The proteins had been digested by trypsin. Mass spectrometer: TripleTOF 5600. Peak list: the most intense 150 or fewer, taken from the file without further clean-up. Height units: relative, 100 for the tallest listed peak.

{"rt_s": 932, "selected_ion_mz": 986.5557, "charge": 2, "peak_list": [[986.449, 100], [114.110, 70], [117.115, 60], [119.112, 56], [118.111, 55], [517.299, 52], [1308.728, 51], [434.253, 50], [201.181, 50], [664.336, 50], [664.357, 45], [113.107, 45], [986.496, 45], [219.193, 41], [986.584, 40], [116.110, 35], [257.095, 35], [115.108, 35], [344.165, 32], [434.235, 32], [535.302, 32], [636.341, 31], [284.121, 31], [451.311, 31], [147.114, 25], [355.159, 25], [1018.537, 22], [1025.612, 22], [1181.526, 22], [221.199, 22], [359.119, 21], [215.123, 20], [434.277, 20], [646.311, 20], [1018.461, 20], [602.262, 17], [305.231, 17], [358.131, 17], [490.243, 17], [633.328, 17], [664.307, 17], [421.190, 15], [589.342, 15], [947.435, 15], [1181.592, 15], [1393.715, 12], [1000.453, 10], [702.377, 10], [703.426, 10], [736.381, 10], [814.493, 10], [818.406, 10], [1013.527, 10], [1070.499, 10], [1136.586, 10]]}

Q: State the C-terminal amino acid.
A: Lysine (K).

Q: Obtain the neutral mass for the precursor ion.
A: Neutral mass = 2 × (m/z − 1.00728) = 1971.097 Da.

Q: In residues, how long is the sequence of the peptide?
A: The peptide is 12 residues long.

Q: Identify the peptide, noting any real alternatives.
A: (itraq8)-ETEPGEAYVIQK(itraq8)
How sure: 99%
Other contenders: nothing close

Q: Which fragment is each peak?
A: {"114.110": "reporter", "117.115": "reporter", "119.112": "reporter", "118.111": "reporter", "1308.728": "y(9)", "434.253": "b(1)", "664.336": "b(3)", "113.107": "reporter", "116.110": "reporter", "115.108": "reporter", "535.302": "b(2)", "636.341": "a(3)", "284.121": "int(EPG)", "451.311": "y(1)", "1025.612": "y(6)", "1181.526": "b(8)", "434.277": "y(1)-NH3", "947.435": "b(6)", "1393.715": "b(10)", "818.406": "b(5)"}

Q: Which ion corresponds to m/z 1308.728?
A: Ion: y(9). m/z: 1308.728. Corresponds to the last 9 residues (PGEAYVIQK), charge 1+.

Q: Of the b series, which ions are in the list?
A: b1, b2, b3, b5, b6, b8 and b10.